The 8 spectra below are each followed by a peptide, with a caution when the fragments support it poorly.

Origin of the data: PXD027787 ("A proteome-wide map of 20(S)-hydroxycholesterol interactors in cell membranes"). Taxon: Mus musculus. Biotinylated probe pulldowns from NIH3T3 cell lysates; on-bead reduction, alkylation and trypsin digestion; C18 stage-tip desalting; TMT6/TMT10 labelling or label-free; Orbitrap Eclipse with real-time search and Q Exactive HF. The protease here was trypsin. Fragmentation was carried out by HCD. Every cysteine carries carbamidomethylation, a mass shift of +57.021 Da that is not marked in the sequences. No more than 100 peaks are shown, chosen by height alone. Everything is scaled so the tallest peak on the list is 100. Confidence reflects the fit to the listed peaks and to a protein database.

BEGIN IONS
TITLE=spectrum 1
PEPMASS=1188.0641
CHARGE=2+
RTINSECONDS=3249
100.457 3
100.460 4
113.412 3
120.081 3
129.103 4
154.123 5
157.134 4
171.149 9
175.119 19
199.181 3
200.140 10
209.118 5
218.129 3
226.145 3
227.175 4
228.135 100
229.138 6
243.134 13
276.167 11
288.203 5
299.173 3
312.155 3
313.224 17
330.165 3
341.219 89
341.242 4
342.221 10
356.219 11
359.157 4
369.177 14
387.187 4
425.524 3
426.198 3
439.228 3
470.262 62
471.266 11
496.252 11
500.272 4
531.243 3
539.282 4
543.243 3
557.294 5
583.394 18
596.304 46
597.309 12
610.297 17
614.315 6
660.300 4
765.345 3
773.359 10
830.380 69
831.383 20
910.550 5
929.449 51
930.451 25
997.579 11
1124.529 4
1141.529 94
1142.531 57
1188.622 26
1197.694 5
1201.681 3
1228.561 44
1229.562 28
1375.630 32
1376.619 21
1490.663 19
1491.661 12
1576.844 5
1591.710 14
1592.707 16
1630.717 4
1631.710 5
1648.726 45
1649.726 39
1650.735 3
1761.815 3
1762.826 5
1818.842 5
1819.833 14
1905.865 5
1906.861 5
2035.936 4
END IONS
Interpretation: (carb)-ALIESGLGTDFSPDVGYNGYTR (good, 90%)
Peak annotations: 120.081 -> immonium F | 175.119 -> y1 | 199.181 -> int LI-CO | 200.140 -> a2 | 227.175 -> int LI | 228.135 -> b2 | 229.138 -> b2 iso1 | 243.134 -> int IE | 276.167 -> y2 | 312.155 -> int PDV | 313.224 -> a3 | 330.165 -> int IES | 341.219 -> b3 | 342.221 -> b3 iso1 | 356.219 -> int LIE | 369.177 -> int PDVG | 387.187 -> int IESG | 439.228 -> y3 | 470.262 -> b4 | 471.266 -> b4 iso1 | 496.252 -> y4 | 539.282 -> b5-H2O | 557.294 -> b5 | 596.304 -> b6-H2O | 597.309 -> b6-H2O iso1 | 610.297 -> y5 | 614.315 -> b6 | 773.359 -> y6 | 830.380 -> y7 | 831.383 -> y7 iso1 | 929.449 -> y8 | 930.451 -> y8 iso1 | 1141.529 -> y10 | 1142.531 -> y10 iso1 | 1228.561 -> y11 | 1229.562 -> y11 iso1 | 1375.630 -> y12 | 1490.663 -> y13 | 1491.661 -> y13 iso1 | 1591.710 -> y14 | 1592.707 -> y14 iso1 | 1630.717 -> y15-H2O | 1631.710 -> y15-NH3 | 1648.726 -> y15 | 1649.726 -> y15 iso1 | 1650.735 -> y15 iso2 | 1761.815 -> y16 | 1762.826 -> y16 iso1 | 1818.842 -> y17 | 1905.865 -> y18 | 1906.861 -> y18 iso1

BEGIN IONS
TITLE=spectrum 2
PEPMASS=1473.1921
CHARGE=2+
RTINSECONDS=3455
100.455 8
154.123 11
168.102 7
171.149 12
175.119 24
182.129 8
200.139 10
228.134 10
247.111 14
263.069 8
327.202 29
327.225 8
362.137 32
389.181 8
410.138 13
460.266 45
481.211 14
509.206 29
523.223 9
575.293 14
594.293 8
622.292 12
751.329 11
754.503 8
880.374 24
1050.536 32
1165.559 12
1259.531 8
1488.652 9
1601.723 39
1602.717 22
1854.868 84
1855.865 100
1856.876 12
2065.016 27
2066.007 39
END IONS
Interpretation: VM(ox)DFLEEPIPGVGTYDDFNTIDWVR with an M+1 precursor (firm, 99%)
Peak annotations: 175.119 -> y1 | 247.111 -> b2 | 263.069 -> int M(ox)D | 362.137 -> b3 | 410.138 -> int M(ox)DF | 460.266 -> y3 | 481.211 -> a4 | 509.206 -> b4 | 523.223 -> int M(ox)DFL | 575.293 -> y4 | 594.293 -> a5 | 622.292 -> b5 | 751.329 -> b6 | 880.374 -> b7 | 1050.536 -> y8 | 1165.559 -> y9 | 1601.723 -> y13 | 1602.717 -> y13 iso1 | 1854.868 -> y16 | 1855.865 -> y16 iso1 | 1856.876 -> y16 iso2 | 2065.016 -> y18 | 2066.007 -> y18 iso1

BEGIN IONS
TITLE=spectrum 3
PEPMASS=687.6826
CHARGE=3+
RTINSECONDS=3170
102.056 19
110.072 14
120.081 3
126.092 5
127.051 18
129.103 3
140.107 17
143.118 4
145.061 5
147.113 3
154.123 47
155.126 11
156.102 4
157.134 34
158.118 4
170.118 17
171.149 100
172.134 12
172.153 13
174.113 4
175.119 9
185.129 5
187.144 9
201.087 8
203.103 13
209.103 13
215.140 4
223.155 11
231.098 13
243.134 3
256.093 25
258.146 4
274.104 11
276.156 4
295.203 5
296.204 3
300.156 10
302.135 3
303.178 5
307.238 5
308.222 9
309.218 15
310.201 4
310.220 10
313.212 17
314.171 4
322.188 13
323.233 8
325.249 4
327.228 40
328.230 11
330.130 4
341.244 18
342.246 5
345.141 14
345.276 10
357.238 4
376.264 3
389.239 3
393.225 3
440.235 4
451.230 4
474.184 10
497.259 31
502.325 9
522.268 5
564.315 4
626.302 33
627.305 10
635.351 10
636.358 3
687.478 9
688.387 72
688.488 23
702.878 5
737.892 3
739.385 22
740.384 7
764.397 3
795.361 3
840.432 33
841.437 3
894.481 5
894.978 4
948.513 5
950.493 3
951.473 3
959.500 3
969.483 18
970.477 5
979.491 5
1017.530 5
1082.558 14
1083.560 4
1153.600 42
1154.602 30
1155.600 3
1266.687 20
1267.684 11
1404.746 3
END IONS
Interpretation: (carb)-TEAEIAHIALETLEGHQR (good, 90%)
Peak annotations: 102.056 -> immonium E | 110.072 -> immonium H | 145.061 -> b1 | 175.119 -> y1 | 256.093 -> b2-H2O | 274.104 -> b2 | 300.156 -> int LEG | 303.178 -> y2 | 314.171 -> int AEI | 322.188 -> int IAH | 330.130 -> int EAE | 345.141 -> b3 | 393.225 -> int AHIA | 440.235 -> y3 | 451.230 -> int EIAH | 474.184 -> b4 | 497.259 -> y4 | 626.302 -> y5 | 627.305 -> y5 iso1 | 737.892 -> y13^2 | 739.385 -> y6 | 740.384 -> y6 iso1 | 795.361 -> b7 | 840.432 -> y7 | 841.437 -> y7 iso1 | 894.481 -> y16^2 | 894.978 -> y16^2 iso1 | 951.473 -> y8-H2O | 969.483 -> y8 | 979.491 -> b9 | 1082.558 -> y9 | 1083.560 -> y9 iso1 | 1153.600 -> y10 | 1154.602 -> y10 iso1 | 1155.600 -> y10 iso2 | 1266.687 -> y11 | 1267.684 -> y11 iso1

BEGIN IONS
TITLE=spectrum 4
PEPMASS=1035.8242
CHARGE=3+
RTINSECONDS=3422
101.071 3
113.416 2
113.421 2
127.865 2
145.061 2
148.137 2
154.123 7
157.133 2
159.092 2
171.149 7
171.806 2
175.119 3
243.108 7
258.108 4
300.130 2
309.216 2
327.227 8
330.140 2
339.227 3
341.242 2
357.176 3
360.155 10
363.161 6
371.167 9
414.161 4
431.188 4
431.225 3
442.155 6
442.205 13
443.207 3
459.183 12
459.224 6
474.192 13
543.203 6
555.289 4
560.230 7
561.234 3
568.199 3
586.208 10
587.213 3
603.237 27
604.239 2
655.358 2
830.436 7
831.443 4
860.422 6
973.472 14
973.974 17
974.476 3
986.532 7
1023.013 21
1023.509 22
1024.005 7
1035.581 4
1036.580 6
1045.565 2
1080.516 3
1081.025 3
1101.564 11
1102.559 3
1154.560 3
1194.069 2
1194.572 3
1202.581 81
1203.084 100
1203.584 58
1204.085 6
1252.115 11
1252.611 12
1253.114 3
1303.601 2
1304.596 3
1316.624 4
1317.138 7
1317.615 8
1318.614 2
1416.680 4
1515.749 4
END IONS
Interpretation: (carb)-TSNQEVPFDVPELWFGDDRPSLSPSSR (speculative, 35%)
Peak annotations: 101.071 -> immonium Q | 145.061 -> b1 | 159.092 -> immonium W | 175.119 -> y1 | 243.108 -> int NQ | 258.108 -> int QE | 330.140 -> int SNQ | 357.176 -> int QEV | 360.155 -> int PFD | 459.183 -> int SNQE | 459.224 -> int VPFD | 474.192 -> b4 | 586.208 -> b5-NH3 | 587.213 -> b5-NH3 iso1 | 603.237 -> b5 | 604.239 -> b5 iso1 | 830.436 -> y8 | 831.443 -> y8 iso1 | 860.422 -> y15^2 | 973.472 -> y17^2 | 973.974 -> y17^2 iso1 | 974.476 -> y17^2 iso2 | 986.532 -> y9 | 1023.013 -> y18^2 | 1023.509 -> y18^2 iso1 | 1024.005 -> y18^2 iso2 | 1080.516 -> y19^2 | 1081.025 -> y19^2 iso1 | 1101.564 -> y10 | 1102.559 -> y10 iso1 | 1194.069 -> y21-NH3^2 | 1194.572 -> y21-NH3^2 iso1 | 1202.581 -> y21^2 | 1203.084 -> y21^2 iso1 | 1203.584 -> y21^2 iso2 | 1204.085 -> y21^2 iso3 | 1252.115 -> y22^2 | 1252.611 -> y22^2 iso1 | 1253.114 -> y22^2 iso2 | 1316.624 -> y23^2

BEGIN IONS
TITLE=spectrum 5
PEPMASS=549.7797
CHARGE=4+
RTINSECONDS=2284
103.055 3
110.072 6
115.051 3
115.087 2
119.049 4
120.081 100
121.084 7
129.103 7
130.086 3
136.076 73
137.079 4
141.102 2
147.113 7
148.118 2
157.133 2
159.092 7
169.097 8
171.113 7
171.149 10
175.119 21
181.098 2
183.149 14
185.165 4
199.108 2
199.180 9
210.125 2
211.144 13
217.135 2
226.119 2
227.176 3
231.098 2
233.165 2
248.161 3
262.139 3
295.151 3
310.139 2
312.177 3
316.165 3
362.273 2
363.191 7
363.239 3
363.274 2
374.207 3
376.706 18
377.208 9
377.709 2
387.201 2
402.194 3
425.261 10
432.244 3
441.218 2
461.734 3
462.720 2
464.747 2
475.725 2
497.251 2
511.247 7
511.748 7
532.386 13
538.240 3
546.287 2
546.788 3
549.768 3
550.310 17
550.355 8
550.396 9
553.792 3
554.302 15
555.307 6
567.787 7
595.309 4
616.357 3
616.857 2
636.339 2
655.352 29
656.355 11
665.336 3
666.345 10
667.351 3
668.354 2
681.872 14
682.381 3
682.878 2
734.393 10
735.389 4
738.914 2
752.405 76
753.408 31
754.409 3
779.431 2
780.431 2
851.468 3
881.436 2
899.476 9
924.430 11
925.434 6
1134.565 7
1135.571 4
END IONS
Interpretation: (carb)-NKDHPAFAPLYFPTELHR (good, 90%)
Peak annotations: 110.072 -> immonium H | 120.081 -> immonium F | 121.084 -> immonium F iso1 | 136.076 -> immonium Y | 137.079 -> immonium Y iso1 | 141.102 -> int PA-CO | 169.097 -> int PA | 171.113 -> int PT-CO | 175.119 -> y1 | 181.098 -> int PT-H2O | 183.149 -> int PL-CO | 199.108 -> int PT | 211.144 -> int PL | 231.098 -> int TE | 295.151 -> y2-NH3 | 312.177 -> y2 | 316.165 -> int PAF | 374.207 -> int PLY | 376.706 -> y6^2 | 377.208 -> y6^2 iso1 | 377.709 -> y6^2 iso2 | 387.201 -> int PAFA | 425.261 -> y3 | 462.720 -> b8^2 | 511.247 -> b9^2 | 511.748 -> b9^2 iso1 | 538.240 -> b4 | 554.302 -> y4 | 555.307 -> y4 iso1 | 567.787 -> b10^2 | 655.352 -> y5 | 656.355 -> y5 iso1 | 734.393 -> y6-H2O | 752.405 -> y6 | 753.408 -> y6 iso1 | 754.409 -> y6 iso2 | 899.476 -> y7 | 924.430 -> b8 | 925.434 -> b8 iso1 | 1134.565 -> b10 | 1135.571 -> b10 iso1

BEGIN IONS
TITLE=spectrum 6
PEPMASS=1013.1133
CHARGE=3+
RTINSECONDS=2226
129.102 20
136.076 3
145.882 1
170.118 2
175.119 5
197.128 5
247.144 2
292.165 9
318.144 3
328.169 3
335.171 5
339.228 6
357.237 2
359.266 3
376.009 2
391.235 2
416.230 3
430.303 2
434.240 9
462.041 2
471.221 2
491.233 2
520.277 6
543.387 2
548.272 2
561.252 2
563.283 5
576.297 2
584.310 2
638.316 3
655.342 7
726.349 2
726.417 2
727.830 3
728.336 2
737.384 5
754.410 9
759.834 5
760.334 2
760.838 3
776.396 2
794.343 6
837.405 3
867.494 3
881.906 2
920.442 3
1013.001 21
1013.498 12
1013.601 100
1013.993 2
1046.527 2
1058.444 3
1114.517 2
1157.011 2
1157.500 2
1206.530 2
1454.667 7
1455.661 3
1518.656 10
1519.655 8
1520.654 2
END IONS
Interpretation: (carb)-YKVEYPVMYSTDPENGHM(ox)FNCIQR (speculative, 35%)
Peak annotations: 136.076 -> immonium Y | 175.119 -> y1 | 318.144 -> b2-NH3 | 328.169 -> int PVM | 335.171 -> b2 | 416.230 -> b3-H2O | 434.240 -> b3 | 491.233 -> int YPVM | 520.277 -> int KVEY | 561.252 -> y8^2 | 563.283 -> b4 | 576.297 -> y4 | 726.349 -> b5 | 727.830 -> y12-CH4SO^2 | 728.336 -> y12-CH4SO^2 iso1 | 759.834 -> y12^2 | 760.334 -> y12^2 iso1 | 760.838 -> y12^2 iso2 | 837.405 -> y6 | 920.442 -> y7-CH4SO | 1058.444 -> y17^2 | 1114.517 -> y9-CH4SO | 1454.667 -> y12-CH4SO | 1455.661 -> y12-CH4SO iso1 | 1518.656 -> y12 | 1519.655 -> y12 iso1 | 1520.654 -> y12 iso2

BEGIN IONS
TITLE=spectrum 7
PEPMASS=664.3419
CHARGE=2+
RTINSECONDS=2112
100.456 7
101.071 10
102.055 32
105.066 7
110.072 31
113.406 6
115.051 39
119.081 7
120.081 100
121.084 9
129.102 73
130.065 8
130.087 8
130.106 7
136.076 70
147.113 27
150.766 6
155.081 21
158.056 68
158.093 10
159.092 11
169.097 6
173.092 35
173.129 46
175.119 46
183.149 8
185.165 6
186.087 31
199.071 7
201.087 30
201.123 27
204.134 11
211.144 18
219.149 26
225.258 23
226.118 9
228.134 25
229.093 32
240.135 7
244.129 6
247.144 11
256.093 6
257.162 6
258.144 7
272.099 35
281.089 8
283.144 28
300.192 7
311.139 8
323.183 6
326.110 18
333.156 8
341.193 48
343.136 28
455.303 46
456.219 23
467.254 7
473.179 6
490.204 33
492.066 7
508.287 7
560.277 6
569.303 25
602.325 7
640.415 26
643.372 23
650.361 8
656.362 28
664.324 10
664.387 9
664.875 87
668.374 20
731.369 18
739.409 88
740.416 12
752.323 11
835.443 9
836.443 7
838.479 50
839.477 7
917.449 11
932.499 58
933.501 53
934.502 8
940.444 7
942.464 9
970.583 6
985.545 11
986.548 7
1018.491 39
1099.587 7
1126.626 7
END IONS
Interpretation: (carb)-NANFVAVLDHGK (good, 85%)
Peak annotations: 110.072 -> immonium H | 120.081 -> immonium F | 121.084 -> immonium F iso1 | 129.102 -> y1-H2O | 130.087 -> y1-NH3 | 130.106 -> y1-H2O iso1 | 147.113 -> y1 | 158.056 -> b1 | 204.134 -> y2 | 229.093 -> b2 | 323.183 -> y3-H2O | 326.110 -> b3-NH3 | 333.156 -> int ANF | 341.193 -> y3 | 343.136 -> b3 | 456.219 -> y4 | 473.179 -> b4-NH3 | 490.204 -> b4 | 569.303 -> y5 | 650.361 -> y6-H2O | 668.374 -> y6 | 739.409 -> y7 | 740.416 -> y7 iso1 | 838.479 -> y8 | 839.477 -> y8 iso1 | 985.545 -> y9 | 986.548 -> y9 iso1 | 1099.587 -> y10

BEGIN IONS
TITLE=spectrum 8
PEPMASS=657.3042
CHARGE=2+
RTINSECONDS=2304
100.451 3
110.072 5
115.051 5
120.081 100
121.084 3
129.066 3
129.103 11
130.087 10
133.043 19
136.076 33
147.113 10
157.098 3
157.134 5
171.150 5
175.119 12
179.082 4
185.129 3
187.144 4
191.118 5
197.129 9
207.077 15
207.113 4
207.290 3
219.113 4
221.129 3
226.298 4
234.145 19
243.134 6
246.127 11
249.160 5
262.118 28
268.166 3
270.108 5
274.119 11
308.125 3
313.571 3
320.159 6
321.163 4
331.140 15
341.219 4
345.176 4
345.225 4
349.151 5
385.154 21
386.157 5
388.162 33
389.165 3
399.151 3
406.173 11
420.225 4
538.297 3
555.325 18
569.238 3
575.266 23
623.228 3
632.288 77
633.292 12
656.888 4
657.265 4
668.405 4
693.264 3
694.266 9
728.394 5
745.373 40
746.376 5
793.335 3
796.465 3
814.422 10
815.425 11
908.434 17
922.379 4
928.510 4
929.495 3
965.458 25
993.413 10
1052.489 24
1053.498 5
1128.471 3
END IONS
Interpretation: (carb)-AFSGYLGPDESK (good, 90%)
Peak annotations: 115.051 -> b1 | 120.081 -> immonium F | 121.084 -> immonium F iso1 | 129.103 -> y1-H2O | 130.087 -> y1-NH3 | 136.076 -> immonium Y | 147.113 -> y1 | 234.145 -> y2 | 262.118 -> b2 | 268.166 -> int LGP | 270.108 -> int GPD | 308.125 -> int SGY | 331.140 -> b3-H2O | 345.176 -> y3-H2O | 349.151 -> b3 | 388.162 -> b4-H2O | 389.165 -> b4-H2O iso1 | 399.151 -> int GPDE | 406.173 -> b4 | 569.238 -> b5 | 575.266 -> y5 | 632.288 -> y6 | 633.292 -> y6 iso1 | 745.373 -> y7 | 746.376 -> y7 iso1 | 908.434 -> y8 | 965.458 -> y9 | 1052.489 -> y10 | 1053.498 -> y10 iso1